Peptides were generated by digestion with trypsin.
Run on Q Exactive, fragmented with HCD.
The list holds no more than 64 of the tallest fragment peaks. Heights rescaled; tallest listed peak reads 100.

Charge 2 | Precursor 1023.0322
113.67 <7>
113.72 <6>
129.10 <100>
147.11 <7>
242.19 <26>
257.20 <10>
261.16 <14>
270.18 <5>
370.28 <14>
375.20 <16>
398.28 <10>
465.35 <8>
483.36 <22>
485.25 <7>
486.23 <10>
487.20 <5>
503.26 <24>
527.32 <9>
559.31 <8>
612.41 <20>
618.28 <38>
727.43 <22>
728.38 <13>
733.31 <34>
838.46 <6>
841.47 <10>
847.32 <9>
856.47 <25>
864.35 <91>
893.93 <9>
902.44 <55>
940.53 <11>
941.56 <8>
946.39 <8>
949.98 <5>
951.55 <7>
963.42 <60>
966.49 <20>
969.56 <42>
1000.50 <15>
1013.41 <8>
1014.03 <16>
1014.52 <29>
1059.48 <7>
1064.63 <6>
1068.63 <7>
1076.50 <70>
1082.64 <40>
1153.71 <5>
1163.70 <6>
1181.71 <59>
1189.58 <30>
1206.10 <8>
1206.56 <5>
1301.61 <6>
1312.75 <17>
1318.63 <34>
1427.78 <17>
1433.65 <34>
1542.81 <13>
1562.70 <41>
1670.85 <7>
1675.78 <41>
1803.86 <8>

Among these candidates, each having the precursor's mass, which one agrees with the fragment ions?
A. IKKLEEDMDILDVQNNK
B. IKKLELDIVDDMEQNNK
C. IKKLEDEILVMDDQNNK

Best fit: C

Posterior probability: 0.99
What each peak is: 147.11: y1 +K, 261.16: y2 +N, 375.20: y3 +N, 503.26: y4 +Q, 618.28: y5 +D, 733.31: y6 +D, 864.35: y7 +M, 963.42: y8 +V, 1076.50: y9 +L, 1189.58: y10 +I, 1318.63: y11 +E, 1433.65: y12 +D, 1562.70: y13 +E, 1675.78: y14 +L, 1803.86: y15 +K, 902.44: y15++, 966.49: y16++ +K, 242.19: b2 +IK, 370.28: b3 +K, 483.36: b4 +L, 612.41: b5 +E, 727.43: b6 +D, 856.47: b7 +E, 969.56: b8 +I, 1082.64: b9 +L, 1181.71: b10 +V, 1312.75: b11 +M, 1427.78: b12 +D, 1542.81: b13 +D, 1670.85: b14 +Q, 949.98: b16++ +NN, 129.10: y1-H2O, 485.25: y4-H2O, 486.23: y4-NH3, 847.32: y7-NH3, 946.39: y8-NH3, 1059.48: y9-NH3, 1301.61: y11-NH3, 893.93: y15-NH3++, 465.35: b4-H2O, 838.46: b7-H2O, 951.55: b8-H2O, 1064.63: b9-H2O, 1163.70: b10-H2O, 941.56: a8, 1153.71: a10, 1014.03: prec-H2O++, 1014.52: prec-NH3++, 257.20: int KK, 487.20: int LEDE